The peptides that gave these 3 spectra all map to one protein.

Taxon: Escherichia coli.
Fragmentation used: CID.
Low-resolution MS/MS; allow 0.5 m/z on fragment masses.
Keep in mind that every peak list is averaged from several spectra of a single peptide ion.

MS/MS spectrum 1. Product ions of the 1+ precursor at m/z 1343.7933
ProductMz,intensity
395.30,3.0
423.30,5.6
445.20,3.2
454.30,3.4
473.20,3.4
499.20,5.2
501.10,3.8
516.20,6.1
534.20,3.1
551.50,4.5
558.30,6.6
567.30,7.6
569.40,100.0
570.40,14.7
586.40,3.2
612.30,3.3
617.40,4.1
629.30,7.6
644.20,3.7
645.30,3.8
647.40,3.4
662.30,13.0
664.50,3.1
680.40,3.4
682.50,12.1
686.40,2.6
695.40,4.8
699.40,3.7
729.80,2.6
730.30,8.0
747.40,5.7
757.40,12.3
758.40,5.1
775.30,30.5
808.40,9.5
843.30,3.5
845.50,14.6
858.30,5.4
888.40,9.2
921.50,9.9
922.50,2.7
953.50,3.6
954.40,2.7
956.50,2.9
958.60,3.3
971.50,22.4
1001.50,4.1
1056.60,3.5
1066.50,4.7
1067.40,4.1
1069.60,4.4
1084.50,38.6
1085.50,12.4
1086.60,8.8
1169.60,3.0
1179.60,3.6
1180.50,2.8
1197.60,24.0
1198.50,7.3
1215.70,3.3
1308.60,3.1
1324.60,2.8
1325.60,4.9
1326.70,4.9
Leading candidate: GAEQIYIPVLIK (confidence 99%)
Peaks accounted for: y5+ at 569.40, y6+ at 682.50, y7+ at 845.50, b6+ at 662.30, b7+ at 775.30, b9+ at 971.50, b10+ at 1084.50, b11+ at 1197.60, b7-H2O+ at 757.40, b9-H2O+ at 953.50, b10-H2O+ at 1066.50, b11-H2O+ at 1179.60, y5+ isotope at 570.40, b7-H2O+ isotope at 758.40, b9-H2O+ isotope at 954.40, b10+ isotope at 1085.50, b11-H2O+ isotope at 1180.50, b11+ isotope at 1198.50

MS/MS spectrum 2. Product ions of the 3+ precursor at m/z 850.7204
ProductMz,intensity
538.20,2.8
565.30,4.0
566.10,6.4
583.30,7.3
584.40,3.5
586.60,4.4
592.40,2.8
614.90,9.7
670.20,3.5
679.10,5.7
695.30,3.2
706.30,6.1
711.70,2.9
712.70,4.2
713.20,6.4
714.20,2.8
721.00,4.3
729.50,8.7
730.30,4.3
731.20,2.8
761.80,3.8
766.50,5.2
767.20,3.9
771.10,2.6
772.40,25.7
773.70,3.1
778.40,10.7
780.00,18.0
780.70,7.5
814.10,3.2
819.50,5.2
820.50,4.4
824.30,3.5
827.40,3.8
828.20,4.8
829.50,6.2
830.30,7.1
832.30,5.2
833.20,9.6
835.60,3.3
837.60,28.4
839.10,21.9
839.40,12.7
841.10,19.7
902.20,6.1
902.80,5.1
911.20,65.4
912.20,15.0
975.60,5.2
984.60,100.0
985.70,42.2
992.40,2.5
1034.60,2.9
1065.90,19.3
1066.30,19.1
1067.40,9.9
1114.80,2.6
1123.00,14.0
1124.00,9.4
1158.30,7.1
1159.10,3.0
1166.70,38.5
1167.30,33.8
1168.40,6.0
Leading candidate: AFSNYFFDTTQGHSQINGC[+57.0215]TVR (confidence 99%)
Peaks accounted for: y5+ at 592.40, y6+ at 706.30, y7+ at 819.50, y9+ at 1034.60, y11++ at 614.90, y13++ at 729.50, y14++ at 780.00, y15++ at 837.60, y16++ at 911.20, y17++ at 984.60, y18++ at 1065.90, y19++ at 1123.00, y20++ at 1166.70, y20+++ at 778.40, b5+ at 583.30, b8+ at 992.40, b5+ isotope at 584.40

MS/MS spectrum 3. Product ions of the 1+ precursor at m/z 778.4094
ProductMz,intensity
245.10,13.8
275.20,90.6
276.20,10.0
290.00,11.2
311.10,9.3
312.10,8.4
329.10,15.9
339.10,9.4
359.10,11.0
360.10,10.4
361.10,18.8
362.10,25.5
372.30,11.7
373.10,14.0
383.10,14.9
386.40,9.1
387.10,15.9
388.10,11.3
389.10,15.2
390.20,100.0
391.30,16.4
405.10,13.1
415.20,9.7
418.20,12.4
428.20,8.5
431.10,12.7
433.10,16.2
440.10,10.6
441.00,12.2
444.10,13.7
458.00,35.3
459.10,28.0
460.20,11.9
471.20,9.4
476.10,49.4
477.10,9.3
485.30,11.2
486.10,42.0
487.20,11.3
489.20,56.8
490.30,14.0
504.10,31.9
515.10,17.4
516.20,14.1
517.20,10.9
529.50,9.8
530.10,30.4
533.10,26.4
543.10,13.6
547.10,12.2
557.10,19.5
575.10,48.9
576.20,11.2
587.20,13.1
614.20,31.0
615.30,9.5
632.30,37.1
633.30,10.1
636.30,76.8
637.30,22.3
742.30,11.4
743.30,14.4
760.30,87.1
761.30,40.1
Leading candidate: AAFVDAGK (confidence 99%)
Peaks accounted for: y3+ at 275.20, y4+ at 390.20, y5+ at 489.20, y6+ at 636.30, b4+ at 389.10, b5+ at 504.10, b7+ at 632.30, y5-H2O+ at 471.20, b5-H2O+ at 486.10, b7-H2O+ at 614.20, a5+ at 476.10, p-H2O+ at 760.30, y4+ isotope at 391.30, b5-H2O+ isotope at 487.20, y5+ isotope at 490.30, b7-H2O+ isotope at 615.30, b7+ isotope at 633.30, y6+ isotope at 637.30

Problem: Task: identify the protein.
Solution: Tryptophanase (tnaA, P0A853).

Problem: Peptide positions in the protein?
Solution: GAEQIYIPVLIK (104-115), AFSNYFFDTTQGHSQINGCTVR (130-151), AAFVDAGK (359-366).

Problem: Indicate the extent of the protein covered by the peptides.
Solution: Coverage by residue: 42 of 471 (9%).